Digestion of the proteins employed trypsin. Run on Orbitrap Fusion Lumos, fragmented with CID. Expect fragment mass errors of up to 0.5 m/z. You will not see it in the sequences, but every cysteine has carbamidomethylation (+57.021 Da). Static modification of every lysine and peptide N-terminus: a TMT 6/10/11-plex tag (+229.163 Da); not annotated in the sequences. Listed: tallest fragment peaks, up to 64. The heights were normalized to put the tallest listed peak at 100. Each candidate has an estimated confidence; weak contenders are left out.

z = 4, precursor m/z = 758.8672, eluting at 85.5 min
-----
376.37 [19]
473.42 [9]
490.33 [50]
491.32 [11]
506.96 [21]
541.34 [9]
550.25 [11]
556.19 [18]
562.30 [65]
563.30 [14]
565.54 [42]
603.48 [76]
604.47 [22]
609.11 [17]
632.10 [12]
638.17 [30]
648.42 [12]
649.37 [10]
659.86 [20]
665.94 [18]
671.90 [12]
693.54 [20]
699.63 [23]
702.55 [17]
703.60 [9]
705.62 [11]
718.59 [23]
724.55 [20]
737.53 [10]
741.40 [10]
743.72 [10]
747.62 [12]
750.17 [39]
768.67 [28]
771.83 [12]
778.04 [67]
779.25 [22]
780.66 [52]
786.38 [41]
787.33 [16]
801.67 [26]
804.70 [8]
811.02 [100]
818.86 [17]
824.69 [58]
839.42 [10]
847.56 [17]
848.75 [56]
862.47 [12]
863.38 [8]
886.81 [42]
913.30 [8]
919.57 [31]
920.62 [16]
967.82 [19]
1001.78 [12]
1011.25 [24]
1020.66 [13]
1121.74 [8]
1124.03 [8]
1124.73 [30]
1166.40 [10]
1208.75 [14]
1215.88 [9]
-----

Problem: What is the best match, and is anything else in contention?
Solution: CGDSHPESPVGFGHMSTTGCVLNK [high, 99%]

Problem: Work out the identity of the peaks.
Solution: 376.37 = y1, 490.33 = y2, 491.32 = y2 M+1, 506.96 = b7++, 550.25 = b8++, 562.30 = b3, 563.30 = b3 M+1, 565.54 = b14+++, 603.48 = y3, 604.47 = y3 M+1, 638.17 = b16+++, 648.42 = b10++, 702.55 = y4, 703.60 = y4 M+1, 741.40 = b12-H2O++, 750.17 = b12++ or y19+++, 778.04 = b20+++, 786.38 = b5, 787.33 = b5 M+1, 804.70 = b21-H2O+++, 811.02 = b21+++, 824.69 = y21+++, 847.56 = b14++, 848.75 = b22+++, 862.47 = y5, 863.38 = y5 M+1, 886.81 = b23+++, 919.57 = y6, 920.62 = y6 M+1, 967.82 = y16++, 1011.25 = y17++, 1020.66 = y7, 1121.74 = y8, 1124.03 = y19++, 1208.75 = y9, 1215.88 = b21++

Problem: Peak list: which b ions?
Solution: b3, b5, b7, b8, b10, b14, b16, b20, b21, b22 and b23.

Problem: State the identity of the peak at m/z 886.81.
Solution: m/z 886.81 is assigned as b23+++, that is, the first 23 residues (CGDSHPESPVGFGHMSTTGCVLN), charge 3+.

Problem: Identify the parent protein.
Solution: Choline/ethanolaminephosphotransferase 1 (CEPT1, Q9Y6K0), residues 11 to 34.

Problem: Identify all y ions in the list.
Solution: y1, y2, y3, y4, y5, y6, y7, y8, y9, y16, y17, y19 and y21.